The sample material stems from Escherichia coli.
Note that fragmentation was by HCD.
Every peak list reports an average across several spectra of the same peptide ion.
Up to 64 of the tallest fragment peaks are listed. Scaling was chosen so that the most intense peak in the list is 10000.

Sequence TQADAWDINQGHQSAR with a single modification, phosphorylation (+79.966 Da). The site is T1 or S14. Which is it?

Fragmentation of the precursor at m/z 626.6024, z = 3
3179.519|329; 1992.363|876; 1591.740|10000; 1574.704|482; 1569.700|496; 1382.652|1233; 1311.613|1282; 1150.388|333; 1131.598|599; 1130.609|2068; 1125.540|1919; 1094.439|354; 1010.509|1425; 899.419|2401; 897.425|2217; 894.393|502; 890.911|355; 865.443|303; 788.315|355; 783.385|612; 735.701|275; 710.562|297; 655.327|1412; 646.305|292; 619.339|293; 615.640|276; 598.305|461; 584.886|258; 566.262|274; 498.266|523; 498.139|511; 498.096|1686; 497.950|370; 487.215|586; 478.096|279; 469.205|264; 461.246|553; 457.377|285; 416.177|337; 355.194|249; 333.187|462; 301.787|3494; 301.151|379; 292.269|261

A modification at T1 accounts for y6 at 655.327, y8 at 897.425 and y9 at 1010.509, whereas one at S14 does not. T[+79.9663]QADAWDINQGHQSAR, modified at T1.

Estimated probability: 0.99
Peak assignments:
- y3, 333.187
- y4, 461.246
- b5-H3PO4, 469.205
- y15 3+, 566.262
- y5, 598.305
- y6, 655.327
- y7, 783.385
- y8, 897.425
- y9, 1010.509
- y10, 1125.540
- y11, 1311.613
- y12, 1382.652